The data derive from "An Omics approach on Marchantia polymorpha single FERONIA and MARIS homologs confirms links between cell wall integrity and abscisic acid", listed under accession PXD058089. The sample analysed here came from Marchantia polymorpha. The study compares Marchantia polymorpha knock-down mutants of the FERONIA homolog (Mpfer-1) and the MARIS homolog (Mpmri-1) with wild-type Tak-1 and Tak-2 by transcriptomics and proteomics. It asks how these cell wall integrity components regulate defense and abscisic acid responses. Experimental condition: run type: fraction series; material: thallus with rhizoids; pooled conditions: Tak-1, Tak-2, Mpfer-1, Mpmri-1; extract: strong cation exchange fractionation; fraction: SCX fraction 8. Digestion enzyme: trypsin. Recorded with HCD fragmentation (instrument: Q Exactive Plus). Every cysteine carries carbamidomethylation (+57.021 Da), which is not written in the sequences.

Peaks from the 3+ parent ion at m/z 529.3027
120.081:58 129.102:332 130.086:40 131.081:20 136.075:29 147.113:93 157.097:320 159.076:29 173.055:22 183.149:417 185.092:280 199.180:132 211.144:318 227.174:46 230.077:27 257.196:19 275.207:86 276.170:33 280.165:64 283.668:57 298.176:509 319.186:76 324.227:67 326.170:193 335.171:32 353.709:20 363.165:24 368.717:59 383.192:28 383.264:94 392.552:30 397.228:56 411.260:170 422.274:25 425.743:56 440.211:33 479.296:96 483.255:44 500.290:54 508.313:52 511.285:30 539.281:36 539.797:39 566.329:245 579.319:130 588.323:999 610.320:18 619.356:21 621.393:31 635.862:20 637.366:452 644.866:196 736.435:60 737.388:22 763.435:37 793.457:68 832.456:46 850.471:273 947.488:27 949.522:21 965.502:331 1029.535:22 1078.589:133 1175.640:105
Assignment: SPIIPLDGGVASGFKK
Confidence in the match: 99%
PTMs: none
Monoisotopic mass: 1584.8875 Da
Mass error: -0.8 ppm
Matched intensity: 95%
Bonds covered: 15 of 15
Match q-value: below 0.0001
Measured neutral mass: 1584.886 Da
Residues the ladder does not order: none
Peak assignments:
120.081 58 F immonium
129.102 332 y1-H2O
130.086 40 y1-NH3
131.081 20 AS-CO internal
136.075 29 unknown
147.113 93 y1
157.097 320 a2
159.076 29 AS internal
173.055 22 DG internal
183.149 417 PI-CO internal
185.092 280 b2
199.180 132 II-CO internal
211.144 318 PI internal
227.174 46 II internal
230.077 27 DGG internal
257.196 19 y2-H2O
275.207 86 y2
276.170 33 FK internal
280.165 64 b3-H2O
283.668 57 y5 2+
298.176 509 b3
319.186 76 y6 2+
324.227 67 PII internal
326.170 193 PLD internal
335.171 32 unknown
353.709 20 unknown
363.165 24 ASGF internal
368.717 59 y7 2+
383.192 28 PLDG internal
383.264 94 a4
392.552 30 unknown
397.228 56 y8 2+
411.260 170 b4
422.274 25 y3
425.743 56 y9 2+
440.211 33 PLDGG internal
479.296 96 y4
483.255 44 y10 2+
500.290 54 y15 3+
508.313 52 b5
511.285 30 unknown
539.281 36 PLDGGV internal
539.797 39 y11 2+
566.329 245 y5
579.319 130 y12-H2O 2+
588.323 999 y12 2+
610.320 18 unknown
619.356 21 y6-H2O
621.393 31 b6
635.862 20 y13-H2O 2+
637.366 452 y6
644.866 196 y13 2+
736.435 60 unknown
737.388 22 unknown
763.435 37 unknown
793.457 68 unknown
832.456 46 b9-H2O
850.471 273 b9
947.488 27 y10-H2O
949.522 21 unknown
965.502 331 y10
1029.535 22 unknown
1078.589 133 y11
1175.640 105 y12